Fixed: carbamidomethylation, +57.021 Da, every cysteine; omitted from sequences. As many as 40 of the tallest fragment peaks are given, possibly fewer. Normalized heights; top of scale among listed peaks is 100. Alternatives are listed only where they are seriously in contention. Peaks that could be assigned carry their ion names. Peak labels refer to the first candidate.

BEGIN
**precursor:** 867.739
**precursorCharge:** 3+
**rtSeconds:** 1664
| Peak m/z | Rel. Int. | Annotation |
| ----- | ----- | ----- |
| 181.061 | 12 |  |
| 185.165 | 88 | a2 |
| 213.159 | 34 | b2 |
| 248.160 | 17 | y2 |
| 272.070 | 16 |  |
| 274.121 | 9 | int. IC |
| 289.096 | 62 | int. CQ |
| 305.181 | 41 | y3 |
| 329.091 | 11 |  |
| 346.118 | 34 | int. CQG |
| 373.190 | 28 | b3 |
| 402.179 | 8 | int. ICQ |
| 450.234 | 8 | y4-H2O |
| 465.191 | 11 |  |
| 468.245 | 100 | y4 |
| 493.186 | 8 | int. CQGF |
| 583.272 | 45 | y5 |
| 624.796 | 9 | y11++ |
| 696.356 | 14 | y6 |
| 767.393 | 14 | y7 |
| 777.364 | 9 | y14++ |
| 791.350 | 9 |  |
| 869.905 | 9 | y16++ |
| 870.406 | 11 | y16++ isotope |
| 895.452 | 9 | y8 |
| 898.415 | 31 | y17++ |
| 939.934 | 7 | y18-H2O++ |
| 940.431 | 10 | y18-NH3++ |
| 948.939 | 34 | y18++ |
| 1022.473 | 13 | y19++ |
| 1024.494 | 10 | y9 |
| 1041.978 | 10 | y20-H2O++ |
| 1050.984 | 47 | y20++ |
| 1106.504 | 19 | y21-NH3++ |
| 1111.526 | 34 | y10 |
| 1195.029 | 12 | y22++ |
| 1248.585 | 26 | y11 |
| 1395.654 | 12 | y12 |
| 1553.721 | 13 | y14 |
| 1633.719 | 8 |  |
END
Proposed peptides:
1. VICQGFTGGQGTFHSEQAIDYGTK: almost certain
Modifications: only the fixed ones | Calculated monoisotopic mass: 2600.1966 Da | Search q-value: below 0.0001 | Protein match: Succinate--CoA ligase [ADP-forming] subunit alpha (sucD, B6EHV7) | Protein positions: 11-34 | Organism: Aliivibrio salmonicida | Measured neutral mass: 2600.195 Da

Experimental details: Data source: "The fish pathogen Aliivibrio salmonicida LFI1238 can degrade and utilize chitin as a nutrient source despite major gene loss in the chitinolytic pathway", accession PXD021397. Sample source (organism): Aliivibrio salmonicida LFI1238. Recorded for this sample: strain: LFI1238; medium: minimal medium with 1% beta-chitin as sole carbon source; time: mid-exponential phase. Digestion enzyme: trypsin. Fragmentation was carried out by HCD, with Q Exactive as the instrument.